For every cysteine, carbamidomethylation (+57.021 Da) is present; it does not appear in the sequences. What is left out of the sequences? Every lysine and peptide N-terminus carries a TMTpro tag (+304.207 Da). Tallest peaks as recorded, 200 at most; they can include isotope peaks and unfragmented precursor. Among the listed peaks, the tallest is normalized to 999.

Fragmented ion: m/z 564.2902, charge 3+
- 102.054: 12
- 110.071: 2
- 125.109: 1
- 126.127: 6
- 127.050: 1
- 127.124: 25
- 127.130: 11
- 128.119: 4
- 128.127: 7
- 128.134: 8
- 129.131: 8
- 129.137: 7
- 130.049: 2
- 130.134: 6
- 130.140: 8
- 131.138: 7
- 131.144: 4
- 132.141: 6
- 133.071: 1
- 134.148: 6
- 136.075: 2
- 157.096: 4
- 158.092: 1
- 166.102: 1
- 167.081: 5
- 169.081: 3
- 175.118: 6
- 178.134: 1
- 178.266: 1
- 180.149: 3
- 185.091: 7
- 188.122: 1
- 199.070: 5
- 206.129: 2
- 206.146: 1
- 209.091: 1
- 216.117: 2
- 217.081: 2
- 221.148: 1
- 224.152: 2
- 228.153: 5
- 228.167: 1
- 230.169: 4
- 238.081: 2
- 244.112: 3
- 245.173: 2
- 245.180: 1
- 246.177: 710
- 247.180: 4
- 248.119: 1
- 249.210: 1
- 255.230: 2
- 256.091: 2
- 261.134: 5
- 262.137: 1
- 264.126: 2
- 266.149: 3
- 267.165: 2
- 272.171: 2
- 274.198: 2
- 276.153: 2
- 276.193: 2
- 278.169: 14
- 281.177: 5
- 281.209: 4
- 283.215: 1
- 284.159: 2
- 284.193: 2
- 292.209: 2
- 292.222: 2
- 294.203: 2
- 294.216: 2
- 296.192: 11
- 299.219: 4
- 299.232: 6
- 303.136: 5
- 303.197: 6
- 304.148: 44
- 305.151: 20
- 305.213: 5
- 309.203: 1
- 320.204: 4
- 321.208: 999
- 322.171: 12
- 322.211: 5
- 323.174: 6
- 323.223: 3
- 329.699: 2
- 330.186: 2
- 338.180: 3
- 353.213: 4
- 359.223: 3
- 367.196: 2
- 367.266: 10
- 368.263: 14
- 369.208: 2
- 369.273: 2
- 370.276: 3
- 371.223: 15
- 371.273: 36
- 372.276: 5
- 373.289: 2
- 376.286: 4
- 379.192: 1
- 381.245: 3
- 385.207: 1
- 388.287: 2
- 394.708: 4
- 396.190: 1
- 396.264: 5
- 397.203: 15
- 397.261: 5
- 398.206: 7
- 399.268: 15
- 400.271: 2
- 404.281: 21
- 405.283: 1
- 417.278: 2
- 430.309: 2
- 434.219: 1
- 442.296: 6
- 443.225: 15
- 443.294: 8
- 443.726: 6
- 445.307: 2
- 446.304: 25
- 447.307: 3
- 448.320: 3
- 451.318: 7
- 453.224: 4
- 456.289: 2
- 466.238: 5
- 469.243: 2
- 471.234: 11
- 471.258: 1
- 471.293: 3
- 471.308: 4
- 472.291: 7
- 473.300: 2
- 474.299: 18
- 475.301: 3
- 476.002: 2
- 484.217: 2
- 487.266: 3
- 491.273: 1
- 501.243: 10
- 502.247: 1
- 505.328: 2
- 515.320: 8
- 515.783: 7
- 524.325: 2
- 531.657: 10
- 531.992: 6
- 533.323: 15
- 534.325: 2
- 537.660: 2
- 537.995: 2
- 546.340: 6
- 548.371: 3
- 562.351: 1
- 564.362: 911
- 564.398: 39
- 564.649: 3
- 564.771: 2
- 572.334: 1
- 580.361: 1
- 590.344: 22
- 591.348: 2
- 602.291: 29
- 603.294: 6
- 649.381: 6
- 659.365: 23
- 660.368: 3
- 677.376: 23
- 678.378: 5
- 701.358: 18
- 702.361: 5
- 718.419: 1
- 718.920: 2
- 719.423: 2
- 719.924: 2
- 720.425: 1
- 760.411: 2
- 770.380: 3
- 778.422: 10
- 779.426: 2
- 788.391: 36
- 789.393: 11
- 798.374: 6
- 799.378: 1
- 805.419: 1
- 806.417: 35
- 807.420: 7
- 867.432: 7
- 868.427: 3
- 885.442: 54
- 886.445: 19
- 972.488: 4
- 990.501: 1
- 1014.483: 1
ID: VEGSEPSVTYYR
Confidence in the match: strong
Other possibilities: none found
Mods: only the fixed ones | Precursor mass error: -2.8 ppm | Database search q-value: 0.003 | Observed mass: 1689.849 Da | Order not shown by the fragments: none
Matched peaks:
- 175.12: y(1)
- 338.18: y(2)
- 501.24: y(3)
- 602.29: y(4)
- 701.36: y(5)
- 788.39: y(6)
- 885.44: y(7)
- 443.23: y(7)++
- 1014.48: y(8)
- 404.28: b(1)
- 533.32: b(2)
- 590.34: b(3)
- 677.38: b(4)
- 806.42: b(5)
- 990.50: b(7)
- 158.09: y(1)-NH3
- 484.22: y(3)-NH3
- 770.38: y(6)-H2O
- 867.43: y(7)-H2O
- 434.22: y(7)-H2O++
- 572.33: b(3)-H2O
- 659.37: b(4)-H2O
- 972.49: b(7)-H2O
- 376.29: a(1)
- 505.33: a(2)
- 562.35: a(3)
- 649.38: a(4)
- 778.42: a(5)
- 102.05: imm(E)
- 136.08: imm(Y)
- 305.21: whole tag
- 126.13: reporter
- 127.12: reporter
- 127.13: reporter
- 128.13: reporter
- 128.13: reporter
- 129.13: reporter
- 129.14: reporter
- 130.13: reporter
- 130.14: reporter
- 131.14: reporter
- 131.14: reporter
- 132.14: reporter
- 134.15: reporter
- 405.28: b(1) isotope
- 443.73: y(7)++ isotope
- 502.25: y(3) isotope
- 534.33: b(2) isotope
- 591.35: b(3) isotope
- 603.29: y(4) isotope
- 660.37: b(4)-H2O isotope
- 678.38: b(4) isotope
- 702.36: y(5) isotope
- 779.43: a(5) isotope
- 789.39: y(6) isotope
- 807.42: b(5) isotope
- 868.43: y(7)-H2O isotope
- 886.45: y(7) isotope

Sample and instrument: Sample conditions: fraction: 6. The proteins were cleaved with trypsin. Fragmentation was done with HCD.